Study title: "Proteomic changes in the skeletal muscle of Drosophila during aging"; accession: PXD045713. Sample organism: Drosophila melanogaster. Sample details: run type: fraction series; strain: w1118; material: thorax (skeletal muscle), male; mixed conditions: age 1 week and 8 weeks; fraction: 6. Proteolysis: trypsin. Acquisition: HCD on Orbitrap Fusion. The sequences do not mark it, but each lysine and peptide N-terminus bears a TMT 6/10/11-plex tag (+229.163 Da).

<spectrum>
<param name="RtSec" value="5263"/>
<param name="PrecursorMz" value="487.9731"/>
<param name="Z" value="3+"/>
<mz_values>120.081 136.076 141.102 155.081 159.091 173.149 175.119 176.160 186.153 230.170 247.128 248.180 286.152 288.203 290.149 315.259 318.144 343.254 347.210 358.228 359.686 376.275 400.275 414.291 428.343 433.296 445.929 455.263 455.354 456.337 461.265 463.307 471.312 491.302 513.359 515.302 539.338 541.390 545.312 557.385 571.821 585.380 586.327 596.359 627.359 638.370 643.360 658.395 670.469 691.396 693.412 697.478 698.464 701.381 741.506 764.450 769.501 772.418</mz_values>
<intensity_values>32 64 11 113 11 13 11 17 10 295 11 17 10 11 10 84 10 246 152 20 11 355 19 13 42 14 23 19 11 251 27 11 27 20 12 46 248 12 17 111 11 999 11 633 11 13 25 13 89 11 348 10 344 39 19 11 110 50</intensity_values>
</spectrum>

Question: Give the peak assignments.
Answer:
376.275: y1 +K
539.338: y2 +Y
596.359: y3 +G
693.412: y4 +P
347.210: y4++
764.450: y5 +A
343.254: b1 +L
456.337: b2 +I
585.380: b3 +E
698.464: b4 +I
769.501: b5 +A
315.259: a1
428.343: a2
557.385: a3
670.469: a4
741.506: a5
155.081: internal PG
318.144: internal PGY
136.076: imm Y
230.170: tag ion

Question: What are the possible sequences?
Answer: LIEIAPGYK (almost certain, 99%)

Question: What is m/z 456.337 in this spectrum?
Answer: mz=456.337; ion=b2; description=the first 2 residues (LI), charge 1+

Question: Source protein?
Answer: Modular serine protease (modSP, Q9VER6), residues 455 to 463.